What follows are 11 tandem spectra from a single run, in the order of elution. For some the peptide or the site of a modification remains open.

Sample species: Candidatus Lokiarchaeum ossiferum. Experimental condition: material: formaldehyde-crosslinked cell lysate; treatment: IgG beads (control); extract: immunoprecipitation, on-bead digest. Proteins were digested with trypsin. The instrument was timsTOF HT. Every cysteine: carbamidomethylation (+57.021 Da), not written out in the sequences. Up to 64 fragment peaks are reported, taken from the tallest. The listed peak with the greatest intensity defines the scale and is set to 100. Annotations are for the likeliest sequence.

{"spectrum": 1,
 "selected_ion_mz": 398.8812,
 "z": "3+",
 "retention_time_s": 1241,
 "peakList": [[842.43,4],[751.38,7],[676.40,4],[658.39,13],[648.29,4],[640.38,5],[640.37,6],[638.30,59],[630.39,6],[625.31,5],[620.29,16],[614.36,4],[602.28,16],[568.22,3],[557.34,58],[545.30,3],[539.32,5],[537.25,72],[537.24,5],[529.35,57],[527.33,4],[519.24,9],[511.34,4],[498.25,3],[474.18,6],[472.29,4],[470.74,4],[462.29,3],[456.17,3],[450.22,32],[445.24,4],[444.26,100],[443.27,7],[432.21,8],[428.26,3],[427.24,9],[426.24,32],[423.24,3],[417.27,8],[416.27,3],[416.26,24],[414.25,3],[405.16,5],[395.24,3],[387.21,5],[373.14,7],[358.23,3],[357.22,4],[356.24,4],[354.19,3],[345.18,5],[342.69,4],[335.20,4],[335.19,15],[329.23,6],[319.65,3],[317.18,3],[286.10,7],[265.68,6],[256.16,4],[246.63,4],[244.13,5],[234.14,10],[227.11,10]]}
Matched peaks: b(4) = 444.26 | y(5) = 537.25 | y(6) = 638.30 | b(5) = 557.34 | a(5) = 529.35 | b(4)-H2O = 426.24 | y(4) = 450.22 | y(6)-H2O = 620.29 | y(3) = 335.19 | b(6) = 658.39 | b(2)-NH3 = 227.11 | y(2) = 234.14 | y(5)-H2O = 519.24 | y(4)-H2O = 432.21 | y(7) = 751.38 | a(3) = 329.23 | a(6) = 630.39 | b(6)-H2O = 640.38 | b(5)-H2O = 539.32 | int TSDT = 405.16 | b(8)-H2O = 842.43 | b(3) = 357.22 | y(3)-H2O = 317.18 | y(6) 2+ = 319.65 | y(10)-H2O 2+ = 545.30
Best match: SRISITSDTSK
Estimated confidence: 0.75

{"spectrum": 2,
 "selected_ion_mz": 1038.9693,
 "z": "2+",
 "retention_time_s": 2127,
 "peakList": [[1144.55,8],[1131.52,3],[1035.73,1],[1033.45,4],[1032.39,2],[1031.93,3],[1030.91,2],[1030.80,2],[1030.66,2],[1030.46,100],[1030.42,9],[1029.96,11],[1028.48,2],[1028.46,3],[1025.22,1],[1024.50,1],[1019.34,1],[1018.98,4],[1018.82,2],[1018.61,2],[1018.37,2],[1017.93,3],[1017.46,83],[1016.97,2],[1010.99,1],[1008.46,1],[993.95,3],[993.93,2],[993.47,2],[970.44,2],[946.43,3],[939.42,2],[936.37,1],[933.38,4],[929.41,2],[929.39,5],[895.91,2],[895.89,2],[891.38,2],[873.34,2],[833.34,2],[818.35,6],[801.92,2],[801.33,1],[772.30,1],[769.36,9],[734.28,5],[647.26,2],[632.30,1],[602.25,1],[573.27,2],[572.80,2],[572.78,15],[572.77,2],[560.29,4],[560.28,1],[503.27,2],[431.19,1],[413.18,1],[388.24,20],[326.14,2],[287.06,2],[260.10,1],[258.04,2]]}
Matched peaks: prec-NH3 2+ = 1030.46 | y(3) = 388.24 | y(10) 2+ = 572.78 | prec-H2O 2+ = 1029.96 | y(7)-NH3 = 769.36 | y(10) = 1144.55 | b(8) = 818.35 | y(8)-NH3 = 929.39 | y(5) = 560.29 | b(9) = 933.38 | y(9)-NH3 = 1028.46 | b(11) = 1131.52 | y(8) = 946.43 | y(17) 2+ = 939.42 | b(4)-H2O = 326.14 | y(4) = 503.27 | y(16) 2+ = 895.89 | b(5) = 431.19 | b(5)-H2O = 413.18 | b(8)-NH3 = 801.33
Best match: (+43.01)-GVSGSCNIDVVCPEGDGRR
Estimated confidence: 0.85
Calculated monoisotopic mass: 2075.9113 Da | Share of listed intensity explained: 54% | Source protein: Protease 1 (P15636)

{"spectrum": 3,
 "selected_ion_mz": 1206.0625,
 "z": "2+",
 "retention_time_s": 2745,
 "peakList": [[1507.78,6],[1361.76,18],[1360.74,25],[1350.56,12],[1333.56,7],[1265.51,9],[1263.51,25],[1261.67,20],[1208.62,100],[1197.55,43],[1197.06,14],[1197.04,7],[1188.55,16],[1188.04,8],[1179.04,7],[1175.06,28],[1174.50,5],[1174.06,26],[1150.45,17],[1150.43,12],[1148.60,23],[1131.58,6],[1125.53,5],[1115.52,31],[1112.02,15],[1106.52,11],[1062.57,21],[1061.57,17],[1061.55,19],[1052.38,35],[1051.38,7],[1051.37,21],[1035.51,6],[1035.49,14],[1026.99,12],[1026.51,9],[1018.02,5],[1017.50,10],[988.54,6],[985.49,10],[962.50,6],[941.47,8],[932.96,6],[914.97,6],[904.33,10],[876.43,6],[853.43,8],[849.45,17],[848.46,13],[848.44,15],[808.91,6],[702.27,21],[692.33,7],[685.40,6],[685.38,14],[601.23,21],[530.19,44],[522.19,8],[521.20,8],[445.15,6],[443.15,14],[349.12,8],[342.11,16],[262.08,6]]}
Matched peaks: y(4) = 530.19 | prec-NH3 2+ = 1197.55 | b(21) 2+ = 1115.52 | prec-CH4SO 2+ = 1174.06 | y(11) = 1263.51 | b(11) = 1148.60 | b(10) 13C = 1062.57 | b(12) = 1261.67 | y(10) = 1150.45 | b(10) = 1061.57 | y(2) = 342.11 | b(8) = 848.44 | y(20) 2+ = 1112.02 | y(3) = 443.15 | b(7) = 685.38 | prec-H2O 2+ = 1197.06 | b(20)-NH3 2+ = 1026.99 | y(12) = 1350.56 | b(21)-H2O 2+ = 1106.52 | b(20)-H2O 2+ = 1026.51 | b(16)-H2O 2+ = 853.43 | b(18) 2+ = 941.47 | int STC = 349.12 | b(18)-NH3 2+ = 932.96 | b(20) 2+ = 1035.51 | b(11)-NH3 = 1131.58 | b(9) = 962.50
Best match: STGKPTLYNVSLIM(+15.99)SDTGSTCY
Estimated confidence: 0.75

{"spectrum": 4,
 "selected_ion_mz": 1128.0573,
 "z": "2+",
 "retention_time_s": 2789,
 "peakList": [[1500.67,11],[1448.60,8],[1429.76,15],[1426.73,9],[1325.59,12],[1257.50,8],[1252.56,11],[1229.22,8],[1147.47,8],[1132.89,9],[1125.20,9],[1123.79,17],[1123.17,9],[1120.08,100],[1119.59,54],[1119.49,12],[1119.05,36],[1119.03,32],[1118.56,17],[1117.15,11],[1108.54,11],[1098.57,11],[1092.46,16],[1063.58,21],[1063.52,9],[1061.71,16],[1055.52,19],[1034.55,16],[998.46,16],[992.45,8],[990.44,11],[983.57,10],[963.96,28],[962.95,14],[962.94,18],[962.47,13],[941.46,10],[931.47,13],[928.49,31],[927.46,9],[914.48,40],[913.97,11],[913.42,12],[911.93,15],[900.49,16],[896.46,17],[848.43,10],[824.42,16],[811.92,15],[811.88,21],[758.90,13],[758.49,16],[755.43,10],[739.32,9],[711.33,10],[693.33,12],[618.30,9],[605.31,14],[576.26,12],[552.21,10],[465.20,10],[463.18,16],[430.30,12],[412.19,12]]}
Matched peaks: prec-H2O 2+ 13C = 1119.05 | prec-NH3 2+ = 1119.03 | y(16) 2+ = 896.46 | prec-H2O 2+ = 1118.56 | b(4) = 463.18 | y(4) = 430.30 | b(5) = 576.26 | b(6) = 739.32
Best match: EGFEIYSPEGYHSQTVVAIK picked at isotope +1
Estimated confidence: 0.60

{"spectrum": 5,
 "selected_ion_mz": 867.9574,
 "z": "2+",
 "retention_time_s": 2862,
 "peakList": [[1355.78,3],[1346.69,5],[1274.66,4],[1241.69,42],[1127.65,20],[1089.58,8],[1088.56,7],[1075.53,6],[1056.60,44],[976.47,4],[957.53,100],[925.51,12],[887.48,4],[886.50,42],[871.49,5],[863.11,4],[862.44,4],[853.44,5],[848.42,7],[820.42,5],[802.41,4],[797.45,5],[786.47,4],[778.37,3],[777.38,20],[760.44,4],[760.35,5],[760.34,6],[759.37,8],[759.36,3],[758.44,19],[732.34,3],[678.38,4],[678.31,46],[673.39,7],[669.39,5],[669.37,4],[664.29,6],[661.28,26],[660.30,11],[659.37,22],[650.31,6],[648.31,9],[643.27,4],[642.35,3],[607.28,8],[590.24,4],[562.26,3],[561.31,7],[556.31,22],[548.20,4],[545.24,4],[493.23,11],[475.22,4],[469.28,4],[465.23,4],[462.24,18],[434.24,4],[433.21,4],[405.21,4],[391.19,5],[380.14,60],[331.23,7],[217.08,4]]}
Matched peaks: y(9) = 957.53 | b(3) = 380.14 | b(6) = 678.31 | y(10) = 1056.60 | y(8) = 886.50 | y(12) = 1241.69 | b(6)-NH3 = 661.28 | y(6) = 659.37 | b(7) = 777.38 | y(11) = 1127.65 | y(7) = 758.44 | int YINA = 462.24 | b(6)-H2O = 660.30 | b(4) = 493.23 | b(5) = 607.28 | b(7)-H2O = 759.37 | b(8) = 848.42 | y(3) = 331.23 | b(10) = 1075.53 | a(8) = 820.42 | b(7)-NH3 = 760.35 | b(5)-NH3 = 590.24 | b(4)-H2O = 475.22 | b(2) = 217.08 | a(4) = 465.23 | b(9) = 976.47 | y(13)-NH3 2+ = 669.37 | y(6)-NH3 = 642.35
Best match: SEYINAVAQVQEAALK picked at isotope +1
Estimated confidence: 0.99
Calculated monoisotopic mass: 1732.8996 Da | Share of listed intensity explained: 74% | Source protein: S-adenosylmethionine synthase (NEF87_002542, A0ABY6HTQ9)

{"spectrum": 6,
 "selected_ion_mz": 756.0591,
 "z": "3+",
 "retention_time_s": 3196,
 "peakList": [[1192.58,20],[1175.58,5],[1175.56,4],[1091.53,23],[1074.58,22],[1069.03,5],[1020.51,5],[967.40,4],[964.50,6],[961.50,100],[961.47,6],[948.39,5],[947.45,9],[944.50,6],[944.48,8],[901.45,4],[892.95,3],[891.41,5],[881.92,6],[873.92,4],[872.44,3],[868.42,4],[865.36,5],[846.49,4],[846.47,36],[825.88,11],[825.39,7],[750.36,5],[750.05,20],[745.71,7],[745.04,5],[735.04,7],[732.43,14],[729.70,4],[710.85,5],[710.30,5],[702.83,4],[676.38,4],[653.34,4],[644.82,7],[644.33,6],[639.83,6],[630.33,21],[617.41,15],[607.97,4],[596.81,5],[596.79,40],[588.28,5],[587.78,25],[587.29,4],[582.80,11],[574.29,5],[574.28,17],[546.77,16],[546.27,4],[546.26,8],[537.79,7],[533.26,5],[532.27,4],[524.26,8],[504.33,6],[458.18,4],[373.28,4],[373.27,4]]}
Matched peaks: y(8) = 961.50 | b(11) 2+ = 596.79 | y(7) = 846.47 | b(11)-H2O 2+ = 587.78 | b(10) = 1091.53 | y(9) = 1074.58 | prec-H2O 3+ = 750.05 | b(11) = 1192.58 | y(5) = 617.41 | y(6) = 732.43 | b(17) 2+ = 947.45 | y(8)-NH3 = 944.48 | b(15) 2+ = 825.39 | y(9) 2+ = 537.79 | b(12)-NH3 2+ = 644.82 | y(4) = 504.33 | b(16) 2+ = 881.92 | y(17)-NH3 2+ = 961.47 | b(12)-H2O 2+ = 644.33 | y(18) 2+ = 1020.51 | b(11)-NH3 2+ = 588.28 | b(13) 2+ = 710.85 | b(6) = 676.38 | b(10) 2+ = 546.27 | b(11)-NH3 = 1175.56 | y(3) = 373.28 | y(16) 2+ = 901.45 | b(12) 2+ = 653.34 | y(16)-NH3 2+ = 892.95
Best match: IITHPNFN(-17.03)GNTLDNDIMLIK
Estimated confidence: 0.35
Alternative assignments: IITHPNFNGN(-17.03)TLDNDIMLIK (0.35); IITHPN(-17.03)FNGNTLDNDIMLIK (0.05)
The site of the modification is ambiguous.

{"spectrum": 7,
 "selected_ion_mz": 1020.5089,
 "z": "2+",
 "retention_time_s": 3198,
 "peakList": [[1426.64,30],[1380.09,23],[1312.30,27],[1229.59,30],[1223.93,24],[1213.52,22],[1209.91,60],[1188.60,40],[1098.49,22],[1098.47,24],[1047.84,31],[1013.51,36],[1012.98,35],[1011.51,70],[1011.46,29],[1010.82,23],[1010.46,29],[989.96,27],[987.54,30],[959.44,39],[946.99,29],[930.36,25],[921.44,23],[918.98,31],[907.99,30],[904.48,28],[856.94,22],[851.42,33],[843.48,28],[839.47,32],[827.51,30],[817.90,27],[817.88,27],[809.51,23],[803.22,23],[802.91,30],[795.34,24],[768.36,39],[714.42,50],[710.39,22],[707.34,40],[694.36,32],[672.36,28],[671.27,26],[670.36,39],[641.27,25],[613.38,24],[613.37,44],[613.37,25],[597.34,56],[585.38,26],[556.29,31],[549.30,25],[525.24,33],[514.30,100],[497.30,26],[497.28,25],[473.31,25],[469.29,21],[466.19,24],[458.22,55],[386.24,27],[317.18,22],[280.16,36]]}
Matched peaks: b(5) = 514.30 | prec-NH3 2+ = 1011.51 | b(7) = 714.42 | b(6) = 613.37 | y(12) = 1426.64 | b(8) = 827.51 | y(8) 13C = 1011.46 | y(8) = 1010.46
Best match: FGPLVVTIDSNENSLYDR picked at isotope +1
Estimated confidence: 0.45

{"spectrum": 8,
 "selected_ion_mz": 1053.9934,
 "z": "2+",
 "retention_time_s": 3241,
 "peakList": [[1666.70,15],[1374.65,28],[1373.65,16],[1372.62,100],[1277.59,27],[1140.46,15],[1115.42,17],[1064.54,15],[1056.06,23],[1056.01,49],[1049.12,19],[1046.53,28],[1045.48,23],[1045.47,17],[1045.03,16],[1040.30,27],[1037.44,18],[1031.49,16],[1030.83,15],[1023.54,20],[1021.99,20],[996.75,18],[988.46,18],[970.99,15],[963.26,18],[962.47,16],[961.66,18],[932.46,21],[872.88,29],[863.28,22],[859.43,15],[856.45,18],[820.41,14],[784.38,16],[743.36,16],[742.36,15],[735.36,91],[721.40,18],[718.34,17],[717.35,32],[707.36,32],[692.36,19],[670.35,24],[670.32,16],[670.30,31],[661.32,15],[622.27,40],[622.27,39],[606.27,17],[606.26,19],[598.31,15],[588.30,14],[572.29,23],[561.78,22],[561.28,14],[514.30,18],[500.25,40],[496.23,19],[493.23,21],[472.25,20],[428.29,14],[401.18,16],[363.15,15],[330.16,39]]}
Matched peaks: y(12) = 1372.62 | b(6) = 735.36 | b(5) = 622.27 | b(3) = 330.16 | a(6) = 707.36 | b(6)-H2O = 717.35 | y(6) = 670.30 | prec-NH3 2+ = 1045.48 | b(4) = 493.23 | y(4) = 496.23 | y(13) 2+ = 743.36
Best match: SLEYELPVDDYISSEYGK
Estimated confidence: 0.80

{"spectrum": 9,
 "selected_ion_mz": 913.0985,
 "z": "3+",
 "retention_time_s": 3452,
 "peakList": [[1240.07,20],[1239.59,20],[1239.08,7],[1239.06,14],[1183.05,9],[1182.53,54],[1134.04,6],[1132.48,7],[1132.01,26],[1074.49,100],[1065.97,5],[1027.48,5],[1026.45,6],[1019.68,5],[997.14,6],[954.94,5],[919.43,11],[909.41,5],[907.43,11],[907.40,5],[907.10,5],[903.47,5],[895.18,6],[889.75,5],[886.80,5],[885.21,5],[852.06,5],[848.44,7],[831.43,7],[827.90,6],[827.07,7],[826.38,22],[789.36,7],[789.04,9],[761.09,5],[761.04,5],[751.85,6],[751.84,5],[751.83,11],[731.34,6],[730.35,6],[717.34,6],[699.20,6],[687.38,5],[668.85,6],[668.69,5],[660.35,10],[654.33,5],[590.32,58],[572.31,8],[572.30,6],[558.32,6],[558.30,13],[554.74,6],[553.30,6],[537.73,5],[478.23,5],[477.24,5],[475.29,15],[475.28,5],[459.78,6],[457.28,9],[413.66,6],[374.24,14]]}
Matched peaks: y(11) = 1074.49 | b(5) = 590.32 | y(23) 2+ = 1182.53 | y(22) 2+ = 1132.01 | y(24) 3+ = 826.38 | b(4) = 475.29 | y(24) 2+ = 1239.06 | b(3) = 374.24 | y(6) = 558.30 | prec-NH3 3+ = 907.43 | b(4)-H2O = 457.28 | b(8) = 831.43 | y(8) = 730.35 | b(5)-H2O = 572.30 | y(17)-H2O 2+ = 909.41 | b(6) = 687.38 | prec-H2O 3+ = 907.10 | y(21)-NH3 2+ = 1065.97 | y(15) 2+ = 751.84 | int FLTD = 477.24
Best match: LFLTDPSGAFWGYHACAIGN(+0.98)GSPAAR
Estimated confidence: 0.85
Calculated monoisotopic mass: 2736.2755 Da | Share of listed intensity explained: 56% | Source protein: Proteasome subunit alpha (NEF87_002554, A0ABY6HRY4)

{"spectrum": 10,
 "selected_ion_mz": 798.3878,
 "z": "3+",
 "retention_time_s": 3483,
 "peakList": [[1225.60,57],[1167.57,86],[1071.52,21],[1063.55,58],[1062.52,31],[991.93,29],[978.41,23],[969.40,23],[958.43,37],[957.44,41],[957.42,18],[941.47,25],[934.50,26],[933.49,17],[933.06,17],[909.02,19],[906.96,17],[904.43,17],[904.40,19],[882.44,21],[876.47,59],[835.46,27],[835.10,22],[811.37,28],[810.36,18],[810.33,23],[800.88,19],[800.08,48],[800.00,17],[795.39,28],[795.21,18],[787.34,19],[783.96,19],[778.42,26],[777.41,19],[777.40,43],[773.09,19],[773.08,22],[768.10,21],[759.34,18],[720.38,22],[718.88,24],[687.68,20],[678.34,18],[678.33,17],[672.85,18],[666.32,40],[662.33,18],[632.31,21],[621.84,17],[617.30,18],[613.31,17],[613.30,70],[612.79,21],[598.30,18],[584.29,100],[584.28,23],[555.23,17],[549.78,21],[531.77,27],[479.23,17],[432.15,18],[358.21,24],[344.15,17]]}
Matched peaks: y(11) 2+ = 584.29 | y(11) = 1167.57 | b(10) 2+ = 613.30 | b(7) = 876.47 | b(10) = 1225.60 | b(6) = 777.40 | y(9) = 957.44 | b(9) = 1062.52 | b(9) 2+ = 531.77 | b(8) 13C = 934.50 | b(5) = 678.34 | y(8) = 810.36 | b(8) = 933.49
Best match: RPYNFVVGEYPIFFESADGGK picked at isotope +1
Estimated confidence: 0.90
Calculated monoisotopic mass: 2391.1535 Da | Share of listed intensity explained: 34% | Source protein: Glutamate-1-semialdehyde 2,1-aminomutase (NEF87_002600, A0ABY6HS24)

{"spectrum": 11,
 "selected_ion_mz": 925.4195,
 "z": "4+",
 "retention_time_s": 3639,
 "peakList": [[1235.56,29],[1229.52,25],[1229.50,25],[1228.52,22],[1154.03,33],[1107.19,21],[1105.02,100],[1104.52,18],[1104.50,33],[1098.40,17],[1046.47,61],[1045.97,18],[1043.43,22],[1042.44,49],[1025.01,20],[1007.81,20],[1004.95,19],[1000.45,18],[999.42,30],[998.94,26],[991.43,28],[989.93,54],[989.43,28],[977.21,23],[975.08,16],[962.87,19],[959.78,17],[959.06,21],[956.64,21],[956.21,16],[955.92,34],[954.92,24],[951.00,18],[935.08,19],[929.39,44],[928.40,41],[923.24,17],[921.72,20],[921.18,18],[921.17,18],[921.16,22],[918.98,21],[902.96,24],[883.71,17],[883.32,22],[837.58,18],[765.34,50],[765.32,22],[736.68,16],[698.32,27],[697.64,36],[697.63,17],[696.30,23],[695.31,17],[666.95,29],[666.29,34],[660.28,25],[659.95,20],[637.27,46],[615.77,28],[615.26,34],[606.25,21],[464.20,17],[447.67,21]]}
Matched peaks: b(20)-H2O 2+ 13C = 1046.47 | b(19)-H2O 2+ 13C = 989.93 | y(6) = 765.34 | y(8) = 1042.44 | y(5) = 637.27 | y(7) 13C = 929.39 | y(7) = 928.40 | b(11)-H2O 2+ = 666.29 | b(22) 2+ = 1154.03 | b(21) 2+ = 1104.50 | b(23) 2+ = 1235.56 | b(19)-H2O 2+ = 989.43 | y(9) 13C = 1229.52 | b(18) 2+ = 954.92 | y(10) 2+ = 696.30 | y(9) = 1228.52 | y(9)-NH3 2+ = 606.25 | b(20)-H2O 2+ = 1045.97 | b(21) 3+ = 736.68
Best match: MYFLTAHHCGMGTASTAASIVVYWNYQNSTCR picked at isotope +1
Estimated confidence: 0.75